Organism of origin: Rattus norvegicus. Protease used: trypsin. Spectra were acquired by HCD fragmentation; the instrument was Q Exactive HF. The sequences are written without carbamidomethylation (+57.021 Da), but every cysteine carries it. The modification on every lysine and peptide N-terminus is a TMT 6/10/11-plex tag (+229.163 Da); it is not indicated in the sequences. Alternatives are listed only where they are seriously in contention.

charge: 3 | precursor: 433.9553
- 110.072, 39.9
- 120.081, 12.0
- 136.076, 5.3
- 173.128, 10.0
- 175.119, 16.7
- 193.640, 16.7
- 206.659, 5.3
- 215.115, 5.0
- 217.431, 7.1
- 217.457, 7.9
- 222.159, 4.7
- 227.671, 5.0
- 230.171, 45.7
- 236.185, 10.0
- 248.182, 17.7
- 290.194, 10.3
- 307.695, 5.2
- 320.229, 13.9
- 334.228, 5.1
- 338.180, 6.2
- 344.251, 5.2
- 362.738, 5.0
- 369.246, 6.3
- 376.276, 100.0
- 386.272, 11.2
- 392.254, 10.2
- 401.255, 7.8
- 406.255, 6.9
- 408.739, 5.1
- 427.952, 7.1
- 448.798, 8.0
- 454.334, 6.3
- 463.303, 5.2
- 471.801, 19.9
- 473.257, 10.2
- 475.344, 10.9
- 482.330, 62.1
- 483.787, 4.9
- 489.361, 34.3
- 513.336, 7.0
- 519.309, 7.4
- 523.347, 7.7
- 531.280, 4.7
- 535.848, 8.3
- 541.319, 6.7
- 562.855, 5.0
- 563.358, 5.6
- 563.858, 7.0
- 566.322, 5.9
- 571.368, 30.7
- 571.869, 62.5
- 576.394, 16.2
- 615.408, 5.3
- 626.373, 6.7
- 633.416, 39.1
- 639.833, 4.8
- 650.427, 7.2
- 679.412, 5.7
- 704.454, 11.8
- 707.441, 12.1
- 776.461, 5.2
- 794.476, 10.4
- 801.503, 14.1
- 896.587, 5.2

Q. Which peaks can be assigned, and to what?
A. y(1) +K (376.276), y(2) +L (489.361), y(3) +S (576.394), y(4) +G (633.416), y(5) +A (704.454), y(6) +P (801.503), y(6)++ (401.255), b(1) +R (386.272), b(1)++ (193.640), b(4)++ +IPA (334.228), b(5)++ +G (362.738), b(6)++ +S (406.255), y(4)-H2O (615.408), y(6)-H2O++ (392.254), y(7)-H2O (896.587), y(7)-H2O++ (448.798), b(2)-NH3 (482.330), b(3)-NH3++ (290.194), b(4)-NH3 (650.427), b(5)-NH3 (707.441), b(6)-NH3 (794.476), p-H2O+++ (427.952), intact tag (230.171)

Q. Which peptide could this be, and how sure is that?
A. RIPAGSLK
How sure: secure
Alternative assignments: none